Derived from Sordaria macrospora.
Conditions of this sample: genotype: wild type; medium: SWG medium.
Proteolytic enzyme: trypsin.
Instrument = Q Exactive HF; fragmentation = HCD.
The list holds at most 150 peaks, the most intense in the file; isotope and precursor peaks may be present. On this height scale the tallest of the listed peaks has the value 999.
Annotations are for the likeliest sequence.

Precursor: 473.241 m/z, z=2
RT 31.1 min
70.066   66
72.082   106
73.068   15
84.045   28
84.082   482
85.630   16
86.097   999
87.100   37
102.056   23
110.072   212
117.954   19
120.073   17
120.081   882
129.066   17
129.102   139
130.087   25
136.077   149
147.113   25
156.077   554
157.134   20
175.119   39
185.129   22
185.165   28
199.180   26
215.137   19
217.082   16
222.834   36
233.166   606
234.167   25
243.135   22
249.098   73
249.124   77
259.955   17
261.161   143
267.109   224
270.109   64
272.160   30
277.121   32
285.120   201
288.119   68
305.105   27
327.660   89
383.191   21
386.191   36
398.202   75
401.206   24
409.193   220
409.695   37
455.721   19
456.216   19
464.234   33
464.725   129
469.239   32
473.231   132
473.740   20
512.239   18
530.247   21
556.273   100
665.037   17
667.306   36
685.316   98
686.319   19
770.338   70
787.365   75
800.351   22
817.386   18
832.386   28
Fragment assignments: 84.045 immonium E-H2O, 86.097 immonium L/I, 87.100 immonium L/I isotope, 102.056 immonium E, 110.072 immonium H, 120.081 immonium F, 156.077 y1, 157.134 int. AL-CO, 185.129 int. AL, 215.137 int. LE-CO, 217.082 int. ES, 233.166 a2, 234.167 a2 isotope, 243.135 int. LE, 249.124 int. FE-CO, 261.161 b2, 267.109 y2-H2O, 270.109 int. ESA-H2O, 272.160 int. SAL, 277.121 int. FE, 285.120 y2, 288.119 int. ESA, 398.202 y3, 401.206 int. ESAL, 464.234 prec-H2O++, 464.725 prec-NH3++, 469.239 y4, 556.273 y5, 667.306 y6-H2O, 685.316 y6, 686.319 y6 isotope, 832.386 y7
Interpretation: LFESALEH, confident
Calculated mass: 944.4603 Da; Bond coverage: 7 of 7; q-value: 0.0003; From protein: hydroxyacid-oxoacid transhydrogenase (SMACR_00662, A0A8S8ZY61); Order taken from the database: none